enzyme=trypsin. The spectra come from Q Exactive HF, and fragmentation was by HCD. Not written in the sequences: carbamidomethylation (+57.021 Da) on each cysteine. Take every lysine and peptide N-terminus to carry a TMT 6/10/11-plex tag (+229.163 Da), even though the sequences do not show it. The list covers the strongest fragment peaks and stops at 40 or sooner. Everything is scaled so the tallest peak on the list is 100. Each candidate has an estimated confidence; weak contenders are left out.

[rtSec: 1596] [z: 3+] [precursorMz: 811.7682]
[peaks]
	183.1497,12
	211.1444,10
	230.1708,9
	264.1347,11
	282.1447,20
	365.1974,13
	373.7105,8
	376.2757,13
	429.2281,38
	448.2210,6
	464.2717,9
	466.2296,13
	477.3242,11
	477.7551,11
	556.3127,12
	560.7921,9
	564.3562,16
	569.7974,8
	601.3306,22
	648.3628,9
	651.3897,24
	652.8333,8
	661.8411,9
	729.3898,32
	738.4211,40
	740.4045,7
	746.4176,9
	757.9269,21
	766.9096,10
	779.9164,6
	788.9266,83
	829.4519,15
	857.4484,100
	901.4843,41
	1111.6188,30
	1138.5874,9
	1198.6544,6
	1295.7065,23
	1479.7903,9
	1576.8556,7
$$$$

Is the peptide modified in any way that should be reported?
No.

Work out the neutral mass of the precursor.
(m/z − 1.00728) × 3 = 2432.283 Da.

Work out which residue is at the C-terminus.
K, that is, lysine.

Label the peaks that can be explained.
376.2757 y1 +K, 477.3242 y2 +T, 564.3562 y3 +S, 651.3897 y4 +S, 738.4211 y5 +S, 901.4843 y6 +Y, 1111.6188 y8 +PI, 556.3127 y8^2, 1198.6544 y9 +S, 1295.7065 y10 +P, 648.3628 y10^2, 1479.7903 y12 +PS, 740.4045 y12^2, 1576.8556 y13 +P, 788.9266 y13^2, 464.2717 b2 +YA, 601.3306 b3 +H, 729.3898 b4 +Q, 365.1974 b4^2, 857.4484 b5 +Q, 429.2281 b5^2, 477.7551 b6^2 +P, 1138.5874 b8 +PS, 569.7974 b8^2, 661.8411 b10^2 +PS, 766.9096 b12^2 +PI, 779.9164 y13-H2O^2, 560.7921 b8-H2O^2, 652.8333 b10-H2O^2, 829.4519 a5, 183.1497 internal PI-CO, 211.1444 internal PI, 264.1347 internal PPS-H2O, 282.1447 internal PPS, 466.2296 internal PPSPS, 230.1708 intact tag

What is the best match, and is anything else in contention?
YAHQQPPSPSPIYSSSTK [0.99]

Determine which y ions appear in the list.
y1, y2, y3, y4, y5, y6, y8, y9, y10, y12 and y13.